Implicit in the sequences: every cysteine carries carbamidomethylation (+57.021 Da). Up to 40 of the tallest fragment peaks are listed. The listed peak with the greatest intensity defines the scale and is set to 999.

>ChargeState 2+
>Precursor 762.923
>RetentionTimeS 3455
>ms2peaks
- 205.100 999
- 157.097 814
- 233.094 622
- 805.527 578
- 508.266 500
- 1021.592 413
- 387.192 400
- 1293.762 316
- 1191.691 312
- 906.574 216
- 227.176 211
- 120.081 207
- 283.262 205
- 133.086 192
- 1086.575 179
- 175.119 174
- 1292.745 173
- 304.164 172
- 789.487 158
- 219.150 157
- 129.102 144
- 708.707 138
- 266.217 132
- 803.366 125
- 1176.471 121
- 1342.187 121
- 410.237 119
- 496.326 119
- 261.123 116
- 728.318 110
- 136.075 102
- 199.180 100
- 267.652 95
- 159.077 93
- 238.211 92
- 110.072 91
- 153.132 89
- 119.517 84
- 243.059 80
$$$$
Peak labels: {"y1": 153.132, "y2": 266.217, "y4": 496.326, "y7": 805.527, "y8": 906.574, "y9": 1021.592, "y11": 1191.691, "y12": 1292.745, "b2": 233.094, "a2": 205.100, "internal-TG": 159.077}
Top candidate: TMTGLDTPVLMVIK(+6) [0.99]
Chemical formula: C61[13C]6H119N15O20S2 | Calculated monoisotopic mass: 1523.8399 Da | Bond coverage: 8 of 13 | Protein match: Oxidation resistance protein 1 (Oxr1, Q4KMM3) | Protein's organism: Mus musculus | Measured neutral mass: 1523.831 Da

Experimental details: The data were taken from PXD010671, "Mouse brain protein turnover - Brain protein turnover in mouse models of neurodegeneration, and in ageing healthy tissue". The specimen is from Mus musculus. Experimental condition: medium: heavy lysine (13C6-lysine) diet. Proteins were subjected to digestion with trypsin. Recorded with HCD fragmentation (instrument: Q Exactive).